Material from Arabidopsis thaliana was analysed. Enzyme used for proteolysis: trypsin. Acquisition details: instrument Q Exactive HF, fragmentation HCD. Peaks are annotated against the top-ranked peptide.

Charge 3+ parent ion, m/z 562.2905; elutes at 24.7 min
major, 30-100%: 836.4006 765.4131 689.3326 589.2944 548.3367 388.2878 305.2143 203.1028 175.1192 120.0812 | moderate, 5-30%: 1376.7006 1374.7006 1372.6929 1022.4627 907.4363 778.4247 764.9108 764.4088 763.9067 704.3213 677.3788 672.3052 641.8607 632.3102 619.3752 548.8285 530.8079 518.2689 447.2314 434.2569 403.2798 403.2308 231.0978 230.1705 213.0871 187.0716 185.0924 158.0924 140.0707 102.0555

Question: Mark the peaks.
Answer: 102.0555: immonium E; 120.0812: immonium F; 158.0924: y1-NH3; 175.1192: y1; 187.0716: internal-DA; 203.1028: a2; 213.0871: b2-H2O; 231.0978: b2; 305.2143: cleaved tag; 447.2314: y4; 518.2689: y5; 548.3367: internal-K(+304.21)D; 619.3752: internal-K(+304.21)DA; 632.3102: y6; 672.3052: y7-NH3; 677.3788: internal-EK(+304.21)D; 689.3326: y7; 778.4247: b4; 836.4006: y8; 907.4363: y9; 1022.4627: y10

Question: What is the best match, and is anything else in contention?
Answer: TEK(+304.21)DAFGNANSAR
Match confidence: 0.99